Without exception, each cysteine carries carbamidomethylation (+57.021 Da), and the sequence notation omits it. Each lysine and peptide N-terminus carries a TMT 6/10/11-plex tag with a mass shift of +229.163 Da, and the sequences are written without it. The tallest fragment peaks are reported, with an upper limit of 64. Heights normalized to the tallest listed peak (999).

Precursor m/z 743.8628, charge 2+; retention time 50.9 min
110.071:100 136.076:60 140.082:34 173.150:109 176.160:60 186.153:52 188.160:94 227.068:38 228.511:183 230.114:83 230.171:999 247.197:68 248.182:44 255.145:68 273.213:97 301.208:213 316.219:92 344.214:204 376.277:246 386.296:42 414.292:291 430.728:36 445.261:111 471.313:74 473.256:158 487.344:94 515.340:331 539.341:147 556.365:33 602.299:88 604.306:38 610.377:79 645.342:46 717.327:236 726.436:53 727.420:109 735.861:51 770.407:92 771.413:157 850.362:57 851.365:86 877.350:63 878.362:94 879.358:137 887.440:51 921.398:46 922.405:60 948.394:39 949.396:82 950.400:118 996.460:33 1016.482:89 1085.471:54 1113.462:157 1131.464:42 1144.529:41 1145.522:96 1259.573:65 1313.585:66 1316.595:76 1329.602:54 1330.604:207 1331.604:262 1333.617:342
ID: NEEDCAYK
Match confidence: confident, 99%
Modifications: only the fixed ones
Mass error: -4.4 ppm
Matched intensity: 35%
Source protein: Tricalbin-1 (TCB1, Q12466)
Organism: Saccharomyces cerevisiae
Termini: one end was not made by the enzyme
Order not shown by the fragments: none
Ions assigned: 230.171 = cleaved tag, 376.277 = y1, 717.327 = b4, 344.214 = b1, 473.256 = b2, 539.341 = y2, 445.261 = a2, 316.219 = a1, 770.407 = y4, 602.299 = b3, 610.377 = y3, 877.350 = b5, 136.076 = imm. Y, 948.394 = b6, 996.460 = y6-H2O

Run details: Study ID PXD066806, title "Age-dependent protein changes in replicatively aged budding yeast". The sample under study is from Saccharomyces cerevisiae. The study asks which nuclear proteins change in abundance in the earliest stages of replicative aging in budding yeast. Nuclei from young daughter cells (about 0-2 generations) and moderately aged mother cells (about 6-7 generations) from mini-chemostat aging devices were compared by TMT proteomics, with 5 biological replicates per group multiplexed together. The sample: strain: BY4743 (diploid); material: isolated nuclei. The protease used was trypsin. Measurements were performed with Q Exactive as the instrument.